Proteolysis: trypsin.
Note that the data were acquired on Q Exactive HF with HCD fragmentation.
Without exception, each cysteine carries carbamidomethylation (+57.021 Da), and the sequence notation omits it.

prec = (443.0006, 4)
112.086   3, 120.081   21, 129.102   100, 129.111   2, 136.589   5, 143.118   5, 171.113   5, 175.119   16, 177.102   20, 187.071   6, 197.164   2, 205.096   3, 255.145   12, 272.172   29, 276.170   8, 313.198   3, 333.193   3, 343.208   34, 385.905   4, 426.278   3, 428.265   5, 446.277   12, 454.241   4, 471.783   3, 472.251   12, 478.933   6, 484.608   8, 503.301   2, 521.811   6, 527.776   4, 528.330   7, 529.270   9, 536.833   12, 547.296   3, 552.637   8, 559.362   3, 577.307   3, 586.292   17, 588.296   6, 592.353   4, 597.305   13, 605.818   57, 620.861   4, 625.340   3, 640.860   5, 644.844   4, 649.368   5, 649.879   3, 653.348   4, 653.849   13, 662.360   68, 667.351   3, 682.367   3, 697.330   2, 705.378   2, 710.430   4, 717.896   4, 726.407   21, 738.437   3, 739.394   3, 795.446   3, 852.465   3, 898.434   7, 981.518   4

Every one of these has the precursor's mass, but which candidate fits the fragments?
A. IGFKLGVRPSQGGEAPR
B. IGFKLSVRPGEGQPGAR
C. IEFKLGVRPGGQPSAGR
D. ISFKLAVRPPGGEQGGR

Best fit: A

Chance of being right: 99%
Labelled peaks: 175.119 -> y1; 272.172 -> y2; 136.589 -> y2(2+); 343.208 -> y3; 472.251 -> y4; 529.270 -> y5; 586.292 -> y6; 898.434 -> y9; 527.776 -> y10(2+); 577.307 -> y11(2+); 605.818 -> y12(2+); 662.360 -> y13(2+); 726.407 -> y14(2+); 484.608 -> y14(3+); 552.637 -> y16(3+); 171.113 -> b2; 446.277 -> b4; 559.362 -> b5; 592.353 -> b11(2+); 620.861 -> b12(2+); 649.368 -> b13(2+); 255.145 -> y2-NH3; 454.241 -> y4-H2O; 697.330 -> y7-NH3; 597.305 -> y12-NH3(2+); 653.348 -> y13-H2O(2+); 653.849 -> y13-NH3(2+); 717.896 -> y14-NH3(2+); 428.265 -> b4-H2O; 640.860 -> b13-NH3(2+); 705.378 -> b14-NH3(2+); 143.118 -> a2; 177.102 -> int. GF-CO; 187.071 -> int. GE; 205.096 -> int. GF; 276.170 -> int. FK; 313.198 -> int. GVR; 333.193 -> int. GFK; 426.278 -> int. LGVR; 112.086 -> immonium R-NH3; 120.081 -> immonium F